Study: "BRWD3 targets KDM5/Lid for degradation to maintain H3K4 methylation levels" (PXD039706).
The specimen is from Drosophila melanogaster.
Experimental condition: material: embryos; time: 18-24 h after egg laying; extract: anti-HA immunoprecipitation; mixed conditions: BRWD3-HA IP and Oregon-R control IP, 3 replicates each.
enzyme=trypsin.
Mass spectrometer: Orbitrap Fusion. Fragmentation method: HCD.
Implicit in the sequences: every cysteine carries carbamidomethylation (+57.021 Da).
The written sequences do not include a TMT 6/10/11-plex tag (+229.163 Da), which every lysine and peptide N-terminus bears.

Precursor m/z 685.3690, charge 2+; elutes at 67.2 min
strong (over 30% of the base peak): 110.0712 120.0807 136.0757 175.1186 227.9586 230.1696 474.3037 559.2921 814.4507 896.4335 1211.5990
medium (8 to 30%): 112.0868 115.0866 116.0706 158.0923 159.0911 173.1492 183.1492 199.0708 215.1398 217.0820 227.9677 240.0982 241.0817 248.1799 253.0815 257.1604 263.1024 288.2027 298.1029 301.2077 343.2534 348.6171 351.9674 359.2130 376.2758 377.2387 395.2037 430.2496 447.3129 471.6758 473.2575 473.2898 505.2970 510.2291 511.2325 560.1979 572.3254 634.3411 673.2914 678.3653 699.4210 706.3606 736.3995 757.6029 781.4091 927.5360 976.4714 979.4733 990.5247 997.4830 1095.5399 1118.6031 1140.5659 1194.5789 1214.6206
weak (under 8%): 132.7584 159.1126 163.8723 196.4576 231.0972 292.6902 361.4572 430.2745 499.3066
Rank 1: FQEFDTVVR (prob. 0.99)
Modified residues: only the fixed ones | Chemical formula: C60[13C]4H97N14[15N]O18 | Intensity explained: 41% | Source protein: LD36341p (Smg5, Q9V414) | Location: 433-441 | Protein's organism: Drosophila melanogaster | Observed mass: 1368.723 Da | Order not fixed by the main ion series: none
Annotated peaks: 112.0868 (imm. R-NH3), 120.0807 (imm. F), 158.0923 (y1-NH3), 175.1186 (y1), 230.1696 (tag ion), 257.1604 (y2-NH3), 377.2387 (b1), 474.3037 (y4), 505.2970 (b2), 634.3411 (b3), 736.3995 (y6), 781.4091 (b4), 896.4335 (b5), 976.4714 (y8-NH3), 979.4733 (b6-H2O), 997.4830 (b6)